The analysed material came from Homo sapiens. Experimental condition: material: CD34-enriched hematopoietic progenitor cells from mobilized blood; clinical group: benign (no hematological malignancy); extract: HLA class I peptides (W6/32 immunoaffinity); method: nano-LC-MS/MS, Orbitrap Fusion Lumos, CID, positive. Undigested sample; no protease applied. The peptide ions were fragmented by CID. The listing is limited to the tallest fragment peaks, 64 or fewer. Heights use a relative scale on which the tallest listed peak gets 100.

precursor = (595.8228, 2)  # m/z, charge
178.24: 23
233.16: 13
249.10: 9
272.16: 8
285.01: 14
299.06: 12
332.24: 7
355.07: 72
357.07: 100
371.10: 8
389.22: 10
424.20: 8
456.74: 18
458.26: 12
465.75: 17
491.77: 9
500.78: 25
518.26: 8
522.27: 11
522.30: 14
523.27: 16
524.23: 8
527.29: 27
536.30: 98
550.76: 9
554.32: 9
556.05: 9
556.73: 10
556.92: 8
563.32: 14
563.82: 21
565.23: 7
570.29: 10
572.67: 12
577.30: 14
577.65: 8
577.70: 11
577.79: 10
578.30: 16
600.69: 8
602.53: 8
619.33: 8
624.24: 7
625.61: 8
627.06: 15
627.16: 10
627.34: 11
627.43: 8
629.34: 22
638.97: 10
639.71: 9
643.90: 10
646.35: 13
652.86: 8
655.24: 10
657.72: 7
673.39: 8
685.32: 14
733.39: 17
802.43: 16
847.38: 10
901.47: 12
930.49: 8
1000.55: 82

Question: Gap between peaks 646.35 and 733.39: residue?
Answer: The residue matching the gap of 87.04 is serine (S), residue mass 87.03.

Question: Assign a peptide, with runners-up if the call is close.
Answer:
  FLQEKSPAVAT (confidence 99%)

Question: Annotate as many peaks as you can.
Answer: {"233.16": "a2", "272.16": "y3-H2O", "389.22": "b3", "456.74": "y9-H2O^2", "458.26": "y5", "465.75": "y9^2", "491.77": "b9-H2O^2", "500.78": "b9^2", "518.26": "b4", "536.30": "b10^2", "646.35": "b5", "673.39": "y7", "733.39": "b6", "802.43": "y8", "901.47": "b8", "930.49": "y9", "1000.55": "b9"}

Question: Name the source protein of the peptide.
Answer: Ubiquitin-associated protein 2-like (UBAP2L, Q14157), residues 434 to 444.

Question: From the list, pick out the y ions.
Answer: y5, y7, y8 and y9.

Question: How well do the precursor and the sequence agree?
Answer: The calculated m/z equals 595.8244; accordingly, the error equals -2.7 ppm.